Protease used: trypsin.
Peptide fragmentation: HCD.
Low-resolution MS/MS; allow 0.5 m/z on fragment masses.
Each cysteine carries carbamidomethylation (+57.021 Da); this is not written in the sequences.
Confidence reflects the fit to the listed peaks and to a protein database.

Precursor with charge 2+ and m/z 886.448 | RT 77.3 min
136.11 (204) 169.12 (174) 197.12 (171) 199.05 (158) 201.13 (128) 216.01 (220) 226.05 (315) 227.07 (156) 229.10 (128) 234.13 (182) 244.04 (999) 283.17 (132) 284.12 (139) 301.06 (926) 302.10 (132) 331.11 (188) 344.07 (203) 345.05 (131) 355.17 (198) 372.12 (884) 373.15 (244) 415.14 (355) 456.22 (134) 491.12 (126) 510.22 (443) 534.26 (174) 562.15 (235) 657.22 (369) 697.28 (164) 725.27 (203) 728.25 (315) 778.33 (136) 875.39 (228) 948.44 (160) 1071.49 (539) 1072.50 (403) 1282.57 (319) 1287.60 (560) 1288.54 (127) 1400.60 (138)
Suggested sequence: NEGAISEPVFAFYLSK
Estimated probability: 0.70
Competing matches: NEGALSEPVFAFYLSK, 0.25
Mass alone cannot separate the I and L versions.
Measured neutral mass: 1770.881 Da
Labelled peaks (best match): {"immonium Y": 136.11, "a2": 216.01, "b2-H2O": 226.05, "y2": 234.13, "b2": 244.04, "b3-H2O": 283.17, "b3-NH3": 284.12, "b3": 301.06, "a4": 344.07, "b4-NH3": 355.17, "b4": 372.12, "b4+i": 373.15, "y4": 510.22, "y5": 657.22, "y6": 728.25, "y7": 875.39, "y9": 1071.49, "y9+i": 1072.50, "y11": 1287.60, "y11+i": 1288.54, "y12": 1400.60}